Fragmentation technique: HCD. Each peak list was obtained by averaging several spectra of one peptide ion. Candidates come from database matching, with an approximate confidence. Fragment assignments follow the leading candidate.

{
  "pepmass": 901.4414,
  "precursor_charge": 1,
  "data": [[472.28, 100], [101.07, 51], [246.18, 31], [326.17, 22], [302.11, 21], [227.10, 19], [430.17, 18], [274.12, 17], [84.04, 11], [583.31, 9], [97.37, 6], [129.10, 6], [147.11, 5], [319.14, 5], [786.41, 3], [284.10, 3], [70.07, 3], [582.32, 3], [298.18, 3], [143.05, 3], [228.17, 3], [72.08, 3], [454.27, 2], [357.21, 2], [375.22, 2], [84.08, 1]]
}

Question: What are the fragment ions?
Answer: 147.11 y1 +K | 246.18 y2 +V | 375.22 y3 +E | 472.28 y4 +P | 786.41 y6 +WQ | 302.11 b2 +DW | 430.17 b3 +Q | 129.10 y1-H2O | 228.17 y2-H2O | 357.21 y3-H2O | 454.27 y4-H2O | 582.32 y5-H2O | 583.31 y5-NH3 | 274.12 a2 | 227.10 int. PE | 326.17 int. PEV | 70.07 imm. P | 72.08 imm. V | 84.04 imm. E-H2O | 84.08 imm. K-NH3 | 101.07 imm. Q

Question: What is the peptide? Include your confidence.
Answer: DWQPEVK (confidence 99%)

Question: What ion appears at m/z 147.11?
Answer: You are looking at y1 at m/z 147.11, which corresponds to the last residue (K), charge 1+.

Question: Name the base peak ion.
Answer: The ion y4 accounts for m/z 472.28: the last 4 residues (PEVK), charge 1+.

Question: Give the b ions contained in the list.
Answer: b2 and b3.

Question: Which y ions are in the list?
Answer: y1, y2, y3, y4 and y6.